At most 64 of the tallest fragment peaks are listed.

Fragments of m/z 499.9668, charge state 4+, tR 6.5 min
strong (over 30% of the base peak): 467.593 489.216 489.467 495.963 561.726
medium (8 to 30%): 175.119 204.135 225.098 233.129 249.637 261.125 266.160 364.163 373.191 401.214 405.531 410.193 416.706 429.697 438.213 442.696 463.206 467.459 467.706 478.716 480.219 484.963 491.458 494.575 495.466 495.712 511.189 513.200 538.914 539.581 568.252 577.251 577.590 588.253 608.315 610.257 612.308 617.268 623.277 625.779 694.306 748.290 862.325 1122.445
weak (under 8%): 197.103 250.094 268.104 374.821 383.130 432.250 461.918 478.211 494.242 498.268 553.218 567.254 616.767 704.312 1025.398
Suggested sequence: (+43.01)-SHDGAVHKPYNC(+57.02)SHC(+57.02)GK
Est. probability: 0.99
PTMs: carbamylation on the N-terminus, carbamidomethylation on C12 and carbamidomethylation on C15; Elemental formula: C81H121N29O27S2; Calculated monoisotopic mass: 1995.8428 Da; Error: -2.4 ppm; Bonds covered: 13 of 16; Species: Homo sapiens; Observed mass: 1995.838 Da; Stretches of unproven order: G4-A5, S13-H14, G16-K17
Ion assignments: 197.103 [int. SH-CO], 204.135 [y2], 225.098 [int. SH], 233.129 [int. PY-CO], 250.094 [b2-H2O], 261.125 [int. PY], 266.160 [int. HK], 268.104 [b2], 364.163 [y3], 374.821 [y9^3+], 383.130 [b3], 429.697 [b8-NH3^2+], 438.213 [b8^2+], 463.206 [y11^3+], 467.459 [y16^4+], 467.706 [y16^4+ 13C], 495.466 [precursor-H2O^4+], 495.712 [precursor-NH3^4+], 495.963 [precursor-NH3^4+ 13C], 511.189 [b5], 513.200 [y8^2+], 538.914 [y14^3+], 553.218 [y9-NH3^2+], 561.726 [y9^2+], 577.251 [y15^3+], 577.590 [y15^3+ 13C], 588.253 [y5], 610.257 [b6], 616.767 [b11-NH3^2+], 617.268 [y10-NH3^2+], 625.779 [y10^2+], 694.306 [y11^2+], 748.290 [y6], 862.325 [y7], 1025.398 [y8], 1122.445 [y9]

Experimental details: Source species: Homo sapiens. The sample: strain: U2OS; treatment: hydroxyurea; time: 2 h; extract: His10-SUMO-2 conjugate purification (denaturing). Enzyme: trypsin. Precursors were fragmented using HCD.